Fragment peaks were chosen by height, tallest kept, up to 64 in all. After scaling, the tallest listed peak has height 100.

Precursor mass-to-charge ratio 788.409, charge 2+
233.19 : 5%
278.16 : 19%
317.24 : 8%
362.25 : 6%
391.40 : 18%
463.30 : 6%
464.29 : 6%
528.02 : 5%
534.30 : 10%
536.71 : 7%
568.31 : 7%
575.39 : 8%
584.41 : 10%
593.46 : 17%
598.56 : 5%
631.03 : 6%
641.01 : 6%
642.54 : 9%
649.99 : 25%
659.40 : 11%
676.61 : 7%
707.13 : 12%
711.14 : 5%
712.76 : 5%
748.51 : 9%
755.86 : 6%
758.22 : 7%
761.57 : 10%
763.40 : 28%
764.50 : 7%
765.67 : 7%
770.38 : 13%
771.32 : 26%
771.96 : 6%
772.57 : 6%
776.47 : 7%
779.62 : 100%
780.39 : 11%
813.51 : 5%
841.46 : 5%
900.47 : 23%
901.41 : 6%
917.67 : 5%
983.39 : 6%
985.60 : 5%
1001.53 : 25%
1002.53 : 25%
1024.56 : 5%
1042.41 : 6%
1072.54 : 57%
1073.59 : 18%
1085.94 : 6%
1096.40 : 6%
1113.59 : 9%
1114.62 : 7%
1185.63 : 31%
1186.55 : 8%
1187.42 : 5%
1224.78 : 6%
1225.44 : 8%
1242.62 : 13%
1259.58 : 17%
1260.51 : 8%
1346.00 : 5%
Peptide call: YNIIATHTQATNTK 99%
Formula: C68H110N20O23; Theoretical neutral mass: 1574.8053 Da; Share of listed intensity explained: 62%; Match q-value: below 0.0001; Precursor neutral mass: 1574.803 Da; Stretches of unproven order: T8-Q9, N12-K14
Peak annotations: 278.16 is b2, 362.25 is y3, 391.40 is b3, 463.30 is y4, 534.30 is y5, 536.71 is y10 2+, 575.39 is b5, 584.41 is y11-H2O 2+, 593.46 is y11 2+, 649.99 is y12 2+, 659.40 is b6-NH3, 707.13 is y13 2+, 763.40 is y7, 764.50 is y7 isotope, 779.62 is parent-H2O 2+, 813.51 is b7, 900.47 is y8, 901.41 is y8 isotope, 1001.53 is y9, 1024.56 is b9-H2O, 1042.41 is b9, 1072.54 is y10, 1073.59 is y10 isotope, 1113.59 is b10, 1114.62 is b10 isotope, 1185.63 is y11, 1186.55 is y11 isotope

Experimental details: Species listed for the study: Bathymodiolus thermophilus and Bathymodiolus azoricus. Cleavage enzyme: trypsin. Fragment tolerance: 0.5 m/z.